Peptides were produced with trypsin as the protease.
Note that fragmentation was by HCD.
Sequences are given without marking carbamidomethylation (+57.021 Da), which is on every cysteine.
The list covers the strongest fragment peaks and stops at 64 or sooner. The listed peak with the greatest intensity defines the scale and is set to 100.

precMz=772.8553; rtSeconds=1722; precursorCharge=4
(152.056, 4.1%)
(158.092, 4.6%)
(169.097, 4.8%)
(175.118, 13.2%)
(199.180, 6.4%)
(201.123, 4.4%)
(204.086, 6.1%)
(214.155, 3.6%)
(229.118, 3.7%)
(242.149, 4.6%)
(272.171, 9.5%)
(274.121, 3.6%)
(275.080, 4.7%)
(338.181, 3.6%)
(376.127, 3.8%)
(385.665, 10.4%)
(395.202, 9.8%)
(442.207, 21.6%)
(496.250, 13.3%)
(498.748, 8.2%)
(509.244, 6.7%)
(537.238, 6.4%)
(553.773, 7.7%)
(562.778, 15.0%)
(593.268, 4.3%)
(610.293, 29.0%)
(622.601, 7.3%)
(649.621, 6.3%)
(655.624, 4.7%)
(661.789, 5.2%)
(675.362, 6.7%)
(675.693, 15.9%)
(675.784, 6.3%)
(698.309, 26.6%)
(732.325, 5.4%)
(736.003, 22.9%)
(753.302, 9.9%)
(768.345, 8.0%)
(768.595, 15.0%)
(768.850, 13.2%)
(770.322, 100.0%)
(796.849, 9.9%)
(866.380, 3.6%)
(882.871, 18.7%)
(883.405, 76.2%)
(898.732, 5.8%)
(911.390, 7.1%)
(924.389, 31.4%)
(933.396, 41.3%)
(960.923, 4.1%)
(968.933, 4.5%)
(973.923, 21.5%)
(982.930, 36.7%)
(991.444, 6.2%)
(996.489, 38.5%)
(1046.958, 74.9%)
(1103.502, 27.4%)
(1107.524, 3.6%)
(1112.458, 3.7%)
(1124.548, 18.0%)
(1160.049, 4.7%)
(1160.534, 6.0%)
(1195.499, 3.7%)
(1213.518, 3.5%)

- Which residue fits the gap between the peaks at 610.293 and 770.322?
  For a gap of 160.029, the match is cysteine (C) with carbamidomethylation, with residue mass 160.031.

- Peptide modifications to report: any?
  None to report.

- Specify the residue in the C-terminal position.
  Arginine, i.e. R.

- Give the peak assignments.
  770.322 [y6], 883.405 [y7], 1046.958 [b20²⁺], 933.396 [b18²⁺], 996.489 [y8], 982.930 [b19²⁺], 924.389 [b18-H2O²⁺], 610.293 [y5], 1103.502 [b21²⁺], 698.309 [b20³⁺], 736.003 [b21³⁺], 442.207 [y7²⁺], 973.923 [b19-H2O²⁺], 882.871 [b17²⁺], 1124.548 [y9], 562.778 [y9²⁺], 768.595 [parent-NH3⁴⁺], 496.250 [y4], 175.118 [y1], 768.850 [parent-NH3⁴⁺+i], 385.665 [y6²⁺], 796.849 [b15²⁺], 395.202 [y3], 498.748 [y8²⁺], 768.345 [parent-H2O⁴⁺], 553.773 [y9-H2O²⁺], 622.601 [b18³⁺], 509.244 [a5], 537.238 [b5], 675.784 [b13²⁺], 898.732 [b25³⁺], 732.325 [b14²⁺], 1160.049 [b22²⁺], 275.080 [int CN], 655.624 [b19³⁺], 242.149 [int QI], 158.092 [y1-NH3], 201.123 [a2], 593.268 [y5-NH3], 376.127 [int CNT], 229.118 [b2], 1195.499 [b12-H2O], 1112.458 [b11], 274.121 [int IC], 1107.524 [y9-NH3], 338.181 [y2], 866.380 [y7-NH3], 214.155 [int QI-CO]

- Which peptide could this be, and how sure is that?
  VENGHSESSGQTHLEGDTVQIICNTGYR
Chance of being right: 99%

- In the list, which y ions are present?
  y1, y2, y3, y4, y5, y6, y7, y8 and y9.

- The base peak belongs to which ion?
  m/z 770.322 is due to y6, that is, the last 6 residues (CNTGYR), charge 1+.